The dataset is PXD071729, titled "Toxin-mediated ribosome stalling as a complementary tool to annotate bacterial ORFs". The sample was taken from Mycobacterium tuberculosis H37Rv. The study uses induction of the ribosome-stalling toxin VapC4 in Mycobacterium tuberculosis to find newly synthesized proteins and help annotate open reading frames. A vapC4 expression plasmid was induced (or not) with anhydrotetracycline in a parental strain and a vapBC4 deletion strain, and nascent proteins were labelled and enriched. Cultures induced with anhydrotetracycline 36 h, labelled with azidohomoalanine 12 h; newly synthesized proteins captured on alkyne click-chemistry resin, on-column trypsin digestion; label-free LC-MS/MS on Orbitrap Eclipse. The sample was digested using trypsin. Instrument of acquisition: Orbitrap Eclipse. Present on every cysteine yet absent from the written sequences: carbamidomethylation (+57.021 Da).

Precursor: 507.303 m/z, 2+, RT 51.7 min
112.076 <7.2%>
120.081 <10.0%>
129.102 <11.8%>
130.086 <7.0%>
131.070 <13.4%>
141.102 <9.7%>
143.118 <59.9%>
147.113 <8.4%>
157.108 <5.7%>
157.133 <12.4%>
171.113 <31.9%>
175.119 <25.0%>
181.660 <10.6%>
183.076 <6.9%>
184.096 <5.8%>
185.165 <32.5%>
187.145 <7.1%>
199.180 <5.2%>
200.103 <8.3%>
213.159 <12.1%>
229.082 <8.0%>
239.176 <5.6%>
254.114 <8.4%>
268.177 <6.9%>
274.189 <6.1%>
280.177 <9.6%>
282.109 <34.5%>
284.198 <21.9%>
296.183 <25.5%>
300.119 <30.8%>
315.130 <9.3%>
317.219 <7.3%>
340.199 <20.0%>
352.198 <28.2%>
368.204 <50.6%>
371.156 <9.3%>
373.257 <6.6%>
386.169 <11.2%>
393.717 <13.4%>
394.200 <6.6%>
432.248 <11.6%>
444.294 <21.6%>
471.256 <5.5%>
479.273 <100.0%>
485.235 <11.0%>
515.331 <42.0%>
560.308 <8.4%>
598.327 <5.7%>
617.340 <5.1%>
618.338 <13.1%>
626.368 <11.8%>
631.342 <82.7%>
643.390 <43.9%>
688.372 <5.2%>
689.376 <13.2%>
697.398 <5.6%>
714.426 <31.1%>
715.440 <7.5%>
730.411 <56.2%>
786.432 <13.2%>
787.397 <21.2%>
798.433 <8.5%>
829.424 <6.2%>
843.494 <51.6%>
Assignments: 147.113 is y1 | 317.219 is y3 | 432.248 is y4 | 560.308 is y5 | 631.342 is y6 | 730.411 is y7 | 843.494 is y8 | 171.113 is b2 | 284.198 is b3 | 697.398 is b7 | 129.102 is y1-H2O | 130.086 is y1-NH3 | 143.118 is a2 | 315.130 is int. AQD | 386.169 is int. AQDA
Putative IDs:
* AVLVAQDAVK (0.99)
PTMs: none
Calculated mass: 1012.5917 Da
Matched intensity: 32%
Backbone bonds with an ion: 7 of 9
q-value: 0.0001
Organism: Mycobacterium tuberculosis
Order taken from the database: A1-V2, A8-V9